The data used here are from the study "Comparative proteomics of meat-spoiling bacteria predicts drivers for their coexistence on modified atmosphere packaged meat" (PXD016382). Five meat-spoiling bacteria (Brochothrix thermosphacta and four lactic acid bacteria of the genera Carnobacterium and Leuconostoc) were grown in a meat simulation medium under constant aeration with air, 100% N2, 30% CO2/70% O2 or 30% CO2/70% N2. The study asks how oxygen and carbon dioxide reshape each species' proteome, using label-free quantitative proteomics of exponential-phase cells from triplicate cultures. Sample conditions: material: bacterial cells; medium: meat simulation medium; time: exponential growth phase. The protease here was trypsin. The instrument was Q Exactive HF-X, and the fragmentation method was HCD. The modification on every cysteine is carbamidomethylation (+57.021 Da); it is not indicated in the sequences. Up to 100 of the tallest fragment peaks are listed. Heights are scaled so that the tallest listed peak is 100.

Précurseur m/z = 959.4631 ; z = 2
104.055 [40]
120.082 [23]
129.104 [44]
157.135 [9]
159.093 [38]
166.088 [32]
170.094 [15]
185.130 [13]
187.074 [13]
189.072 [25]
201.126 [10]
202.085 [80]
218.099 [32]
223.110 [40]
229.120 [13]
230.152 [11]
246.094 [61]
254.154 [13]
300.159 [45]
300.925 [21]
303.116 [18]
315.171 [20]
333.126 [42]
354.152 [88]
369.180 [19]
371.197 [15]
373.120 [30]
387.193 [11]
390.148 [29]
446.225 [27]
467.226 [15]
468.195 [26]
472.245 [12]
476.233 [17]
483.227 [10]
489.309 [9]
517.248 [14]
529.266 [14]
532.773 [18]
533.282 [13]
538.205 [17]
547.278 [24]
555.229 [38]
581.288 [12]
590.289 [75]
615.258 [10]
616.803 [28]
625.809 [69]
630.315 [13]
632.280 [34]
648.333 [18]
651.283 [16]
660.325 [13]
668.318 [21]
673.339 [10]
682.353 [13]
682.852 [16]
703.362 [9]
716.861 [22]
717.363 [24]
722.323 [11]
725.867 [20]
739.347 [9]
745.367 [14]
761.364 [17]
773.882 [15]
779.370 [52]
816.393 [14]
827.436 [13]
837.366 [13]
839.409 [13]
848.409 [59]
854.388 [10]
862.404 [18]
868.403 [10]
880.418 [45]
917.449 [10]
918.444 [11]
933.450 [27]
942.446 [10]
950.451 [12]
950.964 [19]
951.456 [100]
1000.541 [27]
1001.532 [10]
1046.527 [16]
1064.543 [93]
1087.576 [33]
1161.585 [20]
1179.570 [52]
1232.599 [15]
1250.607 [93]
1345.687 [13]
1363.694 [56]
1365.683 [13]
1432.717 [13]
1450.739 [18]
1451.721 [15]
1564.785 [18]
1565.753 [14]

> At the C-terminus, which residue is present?
Phenylalanine (F)

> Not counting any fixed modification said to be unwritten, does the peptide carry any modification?
None.

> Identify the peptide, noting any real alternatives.
  KTSETTMTAIDALSNMGF	near certain

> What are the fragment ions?
Imm-M: 104.055
Imm-F: 120.082
int(AI-CO): 157.135
y(1)+: 166.088
int(AI): 185.130
int(DA): 187.074
int(MG): 189.072
int(LS): 201.126
int(SN): 202.085
int(NM-CO): 218.099
y(2)+: 223.110
int(ID): 229.120
b(2)+: 230.152
int(NM): 246.094
b(3)-NH3+: 300.159
int(NMG): 303.116
int(LSN): 315.171
int(SNM): 333.126
y(3)+: 354.152
int(AIDA): 371.197
int(DALS): 387.193
int(SNMG): 390.148
b(4)+: 446.225
b(9)-H2O++: 467.226
y(4)+: 468.195
b(9)++: 476.233
b(5)-H2O+: 529.266
b(10)++: 532.773
y(5)-NH3+: 538.205
b(5)+: 547.278
y(5)+: 555.229
b(11)-H2O++: 581.288
b(11)++: 590.289
b(12)-H2O++: 616.803
b(12)++: 625.809
b(6)-H2O+: 630.315
b(6)+: 648.333
y(6)-NH3+: 651.283
y(6)+: 668.318
b(13)-H2O++: 673.339
b(13)++: 682.353
b(13)++ isotope: 682.852
b(14)-H2O++: 716.861
b(14)-H2O++ isotope: 717.363
y(7)-NH3+: 722.323
b(14)++: 725.867
y(7)+: 739.347
b(7)-H2O+: 761.364
b(15)-H2O++: 773.882
b(7)+: 779.370
b(16)-H2O++: 839.409
b(16)++: 848.409
y(8)+: 854.388
b(8)-H2O+: 862.404
b(17)-NH3++: 868.403
b(8)+: 880.418
b(9)-H2O+: 933.450
precursor-H2O++: 950.451
b(9)+: 951.456
b(10)-H2O+: 1046.527
b(10)+: 1064.543
b(11)+: 1179.570
b(12)-H2O+: 1232.599
b(12)+: 1250.607
b(13)-H2O+: 1345.687
b(13)+: 1363.694
b(14)-H2O+: 1432.717
b(14)+: 1450.739

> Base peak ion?
Peak at m/z 951.456, assigned b(9)+: the first 9 residues (KTSETTMTA), charge 1+.

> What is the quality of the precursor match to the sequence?
Referenced to the computed m/z of 959.4503, the error is +13.4 ppm.